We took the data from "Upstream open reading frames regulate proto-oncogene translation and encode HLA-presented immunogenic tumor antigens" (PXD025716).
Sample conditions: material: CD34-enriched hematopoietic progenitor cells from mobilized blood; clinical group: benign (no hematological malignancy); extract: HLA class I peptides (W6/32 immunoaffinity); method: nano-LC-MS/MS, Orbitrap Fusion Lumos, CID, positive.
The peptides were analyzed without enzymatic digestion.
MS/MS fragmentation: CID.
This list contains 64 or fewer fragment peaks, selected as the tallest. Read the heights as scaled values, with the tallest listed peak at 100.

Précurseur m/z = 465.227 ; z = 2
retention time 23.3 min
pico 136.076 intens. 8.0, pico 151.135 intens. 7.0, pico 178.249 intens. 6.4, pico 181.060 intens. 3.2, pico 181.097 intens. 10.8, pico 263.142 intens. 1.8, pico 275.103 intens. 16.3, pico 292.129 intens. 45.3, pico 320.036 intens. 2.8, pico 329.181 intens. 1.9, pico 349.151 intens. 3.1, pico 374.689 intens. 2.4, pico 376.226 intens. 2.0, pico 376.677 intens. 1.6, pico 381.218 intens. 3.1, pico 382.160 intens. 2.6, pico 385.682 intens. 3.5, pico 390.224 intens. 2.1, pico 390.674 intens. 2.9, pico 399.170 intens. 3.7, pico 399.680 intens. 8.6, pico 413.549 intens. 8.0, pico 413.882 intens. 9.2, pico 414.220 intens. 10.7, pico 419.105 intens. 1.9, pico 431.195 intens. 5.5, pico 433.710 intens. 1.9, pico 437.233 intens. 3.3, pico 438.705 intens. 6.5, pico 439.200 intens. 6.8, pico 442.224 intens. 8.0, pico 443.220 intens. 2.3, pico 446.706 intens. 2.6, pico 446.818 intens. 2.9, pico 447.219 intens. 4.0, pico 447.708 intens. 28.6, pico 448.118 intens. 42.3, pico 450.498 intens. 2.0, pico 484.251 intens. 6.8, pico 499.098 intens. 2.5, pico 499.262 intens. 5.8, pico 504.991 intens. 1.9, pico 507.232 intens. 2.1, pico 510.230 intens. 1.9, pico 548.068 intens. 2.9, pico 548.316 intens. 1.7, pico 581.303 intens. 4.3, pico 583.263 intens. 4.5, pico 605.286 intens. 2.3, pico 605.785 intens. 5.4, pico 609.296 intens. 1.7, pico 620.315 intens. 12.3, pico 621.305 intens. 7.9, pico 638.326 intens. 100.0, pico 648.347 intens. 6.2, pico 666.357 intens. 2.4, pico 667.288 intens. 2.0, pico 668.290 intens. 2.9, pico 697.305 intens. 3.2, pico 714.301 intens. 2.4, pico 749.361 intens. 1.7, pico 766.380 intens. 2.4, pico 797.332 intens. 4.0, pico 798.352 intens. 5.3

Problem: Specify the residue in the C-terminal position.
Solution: It is leucine or isoleucine (L/I).

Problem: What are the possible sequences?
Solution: YQGPHNTL, confident, 99%

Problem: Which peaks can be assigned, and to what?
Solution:
638.326	y6
292.129	b2
275.103	b2-NH3
620.315	y6-H2O
399.680	b7++
136.076	immonium Y
621.305	y6-NH3
484.251	y4
798.352	b7
583.263	b5
581.303	y5
697.305	b6
349.151	b3
390.674	b7-H2O++
766.380	y7
374.689	y7-H2O++
329.181	y3-H2O
749.361	y7-NH3